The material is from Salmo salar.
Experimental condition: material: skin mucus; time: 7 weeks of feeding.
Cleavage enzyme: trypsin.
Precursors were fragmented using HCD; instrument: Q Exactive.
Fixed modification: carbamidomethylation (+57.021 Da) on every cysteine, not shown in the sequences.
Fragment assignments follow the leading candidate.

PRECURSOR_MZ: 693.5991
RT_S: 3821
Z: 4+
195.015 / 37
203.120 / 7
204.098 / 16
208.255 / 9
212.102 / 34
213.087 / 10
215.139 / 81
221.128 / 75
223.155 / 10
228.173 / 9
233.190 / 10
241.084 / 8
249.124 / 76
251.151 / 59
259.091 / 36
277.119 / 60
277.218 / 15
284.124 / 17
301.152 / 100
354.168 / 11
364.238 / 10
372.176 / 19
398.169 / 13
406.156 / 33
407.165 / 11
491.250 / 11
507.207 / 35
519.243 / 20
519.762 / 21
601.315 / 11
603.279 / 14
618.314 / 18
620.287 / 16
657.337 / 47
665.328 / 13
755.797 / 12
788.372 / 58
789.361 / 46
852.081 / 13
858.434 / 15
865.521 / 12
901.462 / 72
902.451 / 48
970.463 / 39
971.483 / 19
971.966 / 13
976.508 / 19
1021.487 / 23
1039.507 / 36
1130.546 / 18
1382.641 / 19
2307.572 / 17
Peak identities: y2 = 204.098 | y3 = 301.152 | y6 = 657.337 | y7 = 788.372 | y8 = 901.462 | y9^2 = 519.762 | y17^2 = 970.463 | y23^4 = 665.328 | b2 = 215.139 | b4 = 491.250 | b5 = 620.287 | y3-NH3 = 284.124 | y4-NH3 = 398.169 | y9-NH3 = 1021.487 | b15-H2O^2 = 858.434 | int(EEL-H2O) = 354.168 | int(EEL) = 372.176 | int(TFEE) = 507.207 | int(FEEL) = 519.243
Matches:
#1 ITFEELVKEMVDADIHLMKNNPNA: 90%
Elemental formula: C121H195N31O39S2
Calculated mass: 2770.3670 Da
Precursor error: +0.1 ppm
Intensity explained: 43%
Bond coverage: 11 of 23
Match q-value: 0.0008
Source protein: GDP-mannose 4,6 dehydratase (gmds, A0A1S3KJC7)
Protein's organism: Salmo salar
Precursor neutral mass: 2770.367 Da